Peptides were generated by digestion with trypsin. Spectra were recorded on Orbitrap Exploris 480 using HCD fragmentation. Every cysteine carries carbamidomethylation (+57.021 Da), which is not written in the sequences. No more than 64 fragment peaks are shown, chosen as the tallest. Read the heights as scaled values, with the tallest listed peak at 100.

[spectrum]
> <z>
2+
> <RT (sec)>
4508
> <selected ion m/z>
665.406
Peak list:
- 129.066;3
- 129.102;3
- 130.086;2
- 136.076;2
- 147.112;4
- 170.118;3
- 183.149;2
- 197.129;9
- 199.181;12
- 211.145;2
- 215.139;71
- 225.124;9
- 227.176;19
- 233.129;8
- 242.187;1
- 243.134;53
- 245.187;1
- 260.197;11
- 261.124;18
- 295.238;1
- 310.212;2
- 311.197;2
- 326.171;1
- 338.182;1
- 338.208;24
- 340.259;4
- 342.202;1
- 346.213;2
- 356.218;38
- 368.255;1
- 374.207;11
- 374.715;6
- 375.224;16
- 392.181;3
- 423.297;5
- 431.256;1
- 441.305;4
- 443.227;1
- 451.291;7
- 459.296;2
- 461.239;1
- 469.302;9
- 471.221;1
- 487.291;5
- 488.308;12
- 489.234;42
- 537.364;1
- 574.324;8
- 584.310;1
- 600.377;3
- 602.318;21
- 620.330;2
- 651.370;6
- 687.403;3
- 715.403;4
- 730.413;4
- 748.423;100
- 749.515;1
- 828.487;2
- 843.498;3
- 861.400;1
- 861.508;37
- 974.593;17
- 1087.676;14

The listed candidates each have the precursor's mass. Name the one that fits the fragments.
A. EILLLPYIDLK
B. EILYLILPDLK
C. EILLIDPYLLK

Result: A, EILLLPYIDLK. The b and y ions that match come to 14 for A, 7 for B and 11 for C.

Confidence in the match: near certain, 99%
Peak annotations: {"y6": 748.423, "a2": 215.139, "b2": 243.134, "int(PYID)": 489.234, "b3": 356.218, "y7": 861.508, "b3-18": 338.208, "int(PYIDL)": 602.318, "int(IL)": 227.176, "int(PY)": 261.124, "y8": 974.593, "y3": 375.224, "y9": 1087.676, "int(IL-28)": 199.181, "y4": 488.308, "y2": 260.197, "int(LPY)": 374.207, "b4": 469.302, "b2-18": 225.124, "int(PY-28)": 233.129, "b4-18": 451.291, "y5": 651.370, "y6^2": 374.715, "int(LLPY)": 487.291, "int(ILL)": 340.259, "y6-18": 730.413, "y1": 147.112, "a4": 441.305, "int(YID)": 392.181, "y7-18": 843.498, "y1-18": 129.102, "immonium Y": 136.076, "y1-17": 130.086, "int(LP)": 211.145, "int(LP-28)": 183.149, "y7^2": 431.256, "int(IDL)": 342.202, "y2-18": 242.187}